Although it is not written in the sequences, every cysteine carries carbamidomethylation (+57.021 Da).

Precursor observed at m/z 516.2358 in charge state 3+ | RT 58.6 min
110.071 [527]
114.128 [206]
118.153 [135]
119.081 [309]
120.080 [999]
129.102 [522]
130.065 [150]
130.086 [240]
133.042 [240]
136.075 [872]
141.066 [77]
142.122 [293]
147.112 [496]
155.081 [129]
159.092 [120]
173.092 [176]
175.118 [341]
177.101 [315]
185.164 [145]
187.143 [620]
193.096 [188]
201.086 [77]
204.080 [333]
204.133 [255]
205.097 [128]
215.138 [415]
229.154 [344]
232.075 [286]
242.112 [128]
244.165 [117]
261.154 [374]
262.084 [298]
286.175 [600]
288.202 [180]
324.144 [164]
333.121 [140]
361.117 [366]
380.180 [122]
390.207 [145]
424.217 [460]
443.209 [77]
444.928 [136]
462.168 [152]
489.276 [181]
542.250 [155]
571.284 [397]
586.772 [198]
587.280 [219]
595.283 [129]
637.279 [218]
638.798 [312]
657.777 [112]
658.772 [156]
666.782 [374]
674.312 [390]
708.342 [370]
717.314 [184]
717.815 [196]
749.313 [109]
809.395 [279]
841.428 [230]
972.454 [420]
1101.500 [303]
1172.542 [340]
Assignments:
mz,ion
147.112,y1
204.133,y2
261.154,y3
424.217,y4
571.284,y5
708.342,y6
809.395,y7
972.454,y8
1101.500,y9
1172.542,y10
586.772,y10++
666.782,y11++
717.314,y12++
215.138,b2
129.102,y1-H2O
130.086,y1-NH3
542.250,y9-H2O++
657.777,y11-H2O++
187.143,a2
173.092,internal AE-CO
201.086,internal AE
204.080,internal CA-CO
232.075,internal CA
262.084,internal TC
333.121,internal TCA
361.117,internal CAE
110.071,H immonium
120.080,F immonium
133.042,C(cam) immonium
136.075,Y immonium
717.815,y12++ isotope
Possible identities:
* ITCAEYTHFYGGK | secure, 99%
Mods: only the fixed ones; Calculated monoisotopic mass: 1545.6922 Da; Mass error: -4.3 ppm; Protein's organism: Homo sapiens; Measured neutral mass: 1545.686 Da

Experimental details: The sample derives from Homo sapiens. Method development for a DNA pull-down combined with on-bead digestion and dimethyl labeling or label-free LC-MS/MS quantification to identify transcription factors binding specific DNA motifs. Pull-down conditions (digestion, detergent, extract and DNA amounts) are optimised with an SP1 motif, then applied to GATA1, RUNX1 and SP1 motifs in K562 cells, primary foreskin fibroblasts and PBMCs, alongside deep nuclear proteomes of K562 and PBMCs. Fragmentation was done with HCD.